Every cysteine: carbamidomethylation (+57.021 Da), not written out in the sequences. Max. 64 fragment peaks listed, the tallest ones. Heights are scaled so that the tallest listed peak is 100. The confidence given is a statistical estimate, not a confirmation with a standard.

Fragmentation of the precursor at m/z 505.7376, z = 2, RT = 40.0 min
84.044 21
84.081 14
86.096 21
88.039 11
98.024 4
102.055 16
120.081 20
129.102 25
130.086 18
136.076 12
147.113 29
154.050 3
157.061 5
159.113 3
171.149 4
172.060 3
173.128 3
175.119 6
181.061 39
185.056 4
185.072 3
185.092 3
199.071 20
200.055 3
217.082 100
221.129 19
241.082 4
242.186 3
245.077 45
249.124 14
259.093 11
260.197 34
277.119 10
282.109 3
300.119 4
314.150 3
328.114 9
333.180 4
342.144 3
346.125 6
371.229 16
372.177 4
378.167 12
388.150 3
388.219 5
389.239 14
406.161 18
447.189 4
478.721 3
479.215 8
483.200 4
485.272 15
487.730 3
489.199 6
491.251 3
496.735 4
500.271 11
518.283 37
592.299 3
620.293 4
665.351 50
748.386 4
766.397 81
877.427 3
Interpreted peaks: [(147.11, "y1 +K"), (260.20, "y2 +I"), (389.24, "y3 +E"), (518.28, "y4 +E"), (665.35, "y5 +F"), (333.18, "y5++"), (766.40, "y6 +T"), (245.08, "b2 +DE"), (346.13, "b3 +T"), (129.10, "y1-H2O"), (130.09, "y1-NH3"), (242.19, "y2-H2O"), (371.23, "y3-H2O"), (500.27, "y4-H2O"), (748.39, "y6-H2O"), (877.43, "y7-H2O"), (328.11, "b3-H2O"), (88.04, "a1"), (217.08, "a2"), (496.74, "precursor-H2O++"), (221.13, "int TF-CO"), (241.08, "int EE-H2O"), (249.12, "int TF"), (259.09, "int EE"), (277.12, "int FE"), (372.18, "int EEI"), (378.17, "int ETF"), (388.15, "int FEE-H2O"), (406.16, "int FEE"), (84.04, "imm. E-H2O"), (84.08, "imm. K-NH3"), (86.10, "imm. L/I"), (102.06, "imm. E"), (120.08, "imm. F")]
Peptide: DETFEEIK (firm, 99%)
Modified residues: none; Chemical formula: C44H67N9O18; Calculated monoisotopic mass: 1009.4604 Da; Precursor mass error: +0.2 ppm; Explained intensity: 79%; Bond coverage: 6 of 7; From protein: Lipoxygenase (KIW84_071989, A0A9D4VJQ2); Taxon: Pisum sativum; Observed mass: 1009.461 Da; Order not shown by the fragments: D1-E2

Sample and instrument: This sample is of Lathyrus oleraceus origin. Conditions of this sample: material: chloroplast membrane fraction; extract: sucrose gradient membrane fraction, in-gel tryptic digest. The peptides result from digestion with trypsin. The mass spectrometer was Orbitrap Eclipse.